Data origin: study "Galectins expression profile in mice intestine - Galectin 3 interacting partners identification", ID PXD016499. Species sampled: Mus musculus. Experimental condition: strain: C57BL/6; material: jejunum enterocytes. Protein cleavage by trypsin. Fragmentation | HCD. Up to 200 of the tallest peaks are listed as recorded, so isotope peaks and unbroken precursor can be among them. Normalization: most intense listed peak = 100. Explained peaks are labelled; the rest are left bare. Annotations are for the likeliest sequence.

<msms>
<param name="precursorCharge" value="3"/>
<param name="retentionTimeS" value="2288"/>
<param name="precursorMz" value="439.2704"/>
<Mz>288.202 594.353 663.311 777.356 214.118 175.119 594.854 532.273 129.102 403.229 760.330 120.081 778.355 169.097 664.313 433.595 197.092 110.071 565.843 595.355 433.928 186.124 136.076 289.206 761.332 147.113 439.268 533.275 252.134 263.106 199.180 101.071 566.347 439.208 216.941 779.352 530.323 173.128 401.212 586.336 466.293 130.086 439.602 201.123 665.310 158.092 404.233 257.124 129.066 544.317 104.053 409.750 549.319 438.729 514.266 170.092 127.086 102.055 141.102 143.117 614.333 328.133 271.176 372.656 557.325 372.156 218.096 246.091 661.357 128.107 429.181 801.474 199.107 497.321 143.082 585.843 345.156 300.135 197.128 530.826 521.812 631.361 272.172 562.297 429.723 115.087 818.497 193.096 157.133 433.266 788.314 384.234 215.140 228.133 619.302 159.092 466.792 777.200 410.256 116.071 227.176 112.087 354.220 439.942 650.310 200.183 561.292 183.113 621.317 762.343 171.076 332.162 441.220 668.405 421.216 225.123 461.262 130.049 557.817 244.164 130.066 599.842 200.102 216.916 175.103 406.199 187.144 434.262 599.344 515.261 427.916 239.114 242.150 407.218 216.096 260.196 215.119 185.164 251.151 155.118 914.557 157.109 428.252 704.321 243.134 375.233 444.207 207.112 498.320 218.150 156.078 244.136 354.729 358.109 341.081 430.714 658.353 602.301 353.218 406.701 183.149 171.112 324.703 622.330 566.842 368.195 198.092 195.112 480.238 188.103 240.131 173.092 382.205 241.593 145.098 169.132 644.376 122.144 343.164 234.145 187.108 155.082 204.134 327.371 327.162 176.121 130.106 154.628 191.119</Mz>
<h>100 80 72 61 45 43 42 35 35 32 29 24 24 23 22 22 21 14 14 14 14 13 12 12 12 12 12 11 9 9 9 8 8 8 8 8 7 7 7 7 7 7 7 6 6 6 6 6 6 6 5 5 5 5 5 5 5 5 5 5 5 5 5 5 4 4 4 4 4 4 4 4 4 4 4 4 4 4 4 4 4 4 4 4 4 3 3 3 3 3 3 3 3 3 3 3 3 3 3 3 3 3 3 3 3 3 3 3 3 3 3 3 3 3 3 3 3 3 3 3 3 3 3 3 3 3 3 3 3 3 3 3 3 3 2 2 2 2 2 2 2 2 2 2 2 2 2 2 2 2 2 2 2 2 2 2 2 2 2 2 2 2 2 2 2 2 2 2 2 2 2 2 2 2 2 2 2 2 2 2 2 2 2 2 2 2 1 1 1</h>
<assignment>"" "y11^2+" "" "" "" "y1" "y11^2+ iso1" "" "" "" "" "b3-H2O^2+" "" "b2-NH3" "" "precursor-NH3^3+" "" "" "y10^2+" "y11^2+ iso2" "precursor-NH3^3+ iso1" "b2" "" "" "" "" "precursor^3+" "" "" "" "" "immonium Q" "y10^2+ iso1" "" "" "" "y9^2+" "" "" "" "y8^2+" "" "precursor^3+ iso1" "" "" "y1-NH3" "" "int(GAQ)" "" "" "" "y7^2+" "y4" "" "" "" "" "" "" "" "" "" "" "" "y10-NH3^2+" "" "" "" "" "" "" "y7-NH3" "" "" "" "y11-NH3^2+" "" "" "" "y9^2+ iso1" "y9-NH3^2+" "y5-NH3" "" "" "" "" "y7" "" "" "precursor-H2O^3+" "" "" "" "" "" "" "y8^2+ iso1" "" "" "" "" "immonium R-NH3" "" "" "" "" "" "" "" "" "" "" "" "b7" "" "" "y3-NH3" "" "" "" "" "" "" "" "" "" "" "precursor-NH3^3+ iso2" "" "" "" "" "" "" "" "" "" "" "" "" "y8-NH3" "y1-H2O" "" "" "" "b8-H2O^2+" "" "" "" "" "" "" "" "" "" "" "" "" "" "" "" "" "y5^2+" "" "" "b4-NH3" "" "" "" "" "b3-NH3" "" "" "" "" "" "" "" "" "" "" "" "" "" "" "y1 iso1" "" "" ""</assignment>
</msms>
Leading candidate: KGAQLGLVAFRR
Chance of being right: 99%
Next best: none in contention
Mods: none
Precursor error: +0.7 ppm
Intensity explained: 30%
Bond coverage: 8 of 11
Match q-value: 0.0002
Protein match: Mitochondrial chaperone BCS1 (Bcs1l, Q9CZP5)
Protein positions: 34-45
Residues the ladder does not order: G6-L7, A9-R11
Probable second peptide in the scan: VNMEDLR, 2+, precursor 438.72. Ions: 214.118 is b2, 288.202 is y2, 345.156 is b3, 403.229 is y3, 532.273 is y4, 663.311 is y5, 777.356 is y6